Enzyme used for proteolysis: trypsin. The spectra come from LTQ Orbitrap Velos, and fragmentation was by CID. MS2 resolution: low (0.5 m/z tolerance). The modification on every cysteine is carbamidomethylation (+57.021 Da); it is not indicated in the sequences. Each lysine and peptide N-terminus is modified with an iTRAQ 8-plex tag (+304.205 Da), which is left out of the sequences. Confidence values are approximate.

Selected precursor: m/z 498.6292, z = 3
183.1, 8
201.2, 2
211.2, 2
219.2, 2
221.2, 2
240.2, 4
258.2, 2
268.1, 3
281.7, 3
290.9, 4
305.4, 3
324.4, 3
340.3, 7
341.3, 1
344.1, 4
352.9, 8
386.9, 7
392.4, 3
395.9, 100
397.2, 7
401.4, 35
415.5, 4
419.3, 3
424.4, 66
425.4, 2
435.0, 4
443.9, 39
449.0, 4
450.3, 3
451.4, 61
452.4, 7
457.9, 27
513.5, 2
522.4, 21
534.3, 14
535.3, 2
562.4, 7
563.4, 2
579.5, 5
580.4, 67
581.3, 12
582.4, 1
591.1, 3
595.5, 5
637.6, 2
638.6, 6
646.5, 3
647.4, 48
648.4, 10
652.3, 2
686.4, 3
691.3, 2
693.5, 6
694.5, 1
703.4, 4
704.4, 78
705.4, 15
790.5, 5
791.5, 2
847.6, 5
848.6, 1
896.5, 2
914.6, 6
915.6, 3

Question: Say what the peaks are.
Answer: 352.9: b4^2+, 395.9: y4^2+, 401.4: b5^2+, 419.3: b1, 424.4: y5^2+, 451.4: y1, 452.4: y1 isotope, 457.9: b6^2+, 522.4: b7^2+, 534.3: b2, 535.3: b2 isotope, 562.4: y2-H2O, 563.4: y2-H2O isotope, 580.4: y2, 581.3: y2 isotope, 647.4: b3, 648.4: b3 isotope, 686.4: b4-H2O, 693.5: y3, 694.5: y3 isotope, 704.4: b4, 705.4: b4 isotope, 790.5: y4, 791.5: y4 isotope, 847.6: y5, 848.6: y5 isotope, 914.6: b6, 915.6: b6 isotope

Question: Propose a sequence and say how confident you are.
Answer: NDLGPIEK
Assignment confidence: confident

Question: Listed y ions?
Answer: y1, y2, y3, y4 and y5.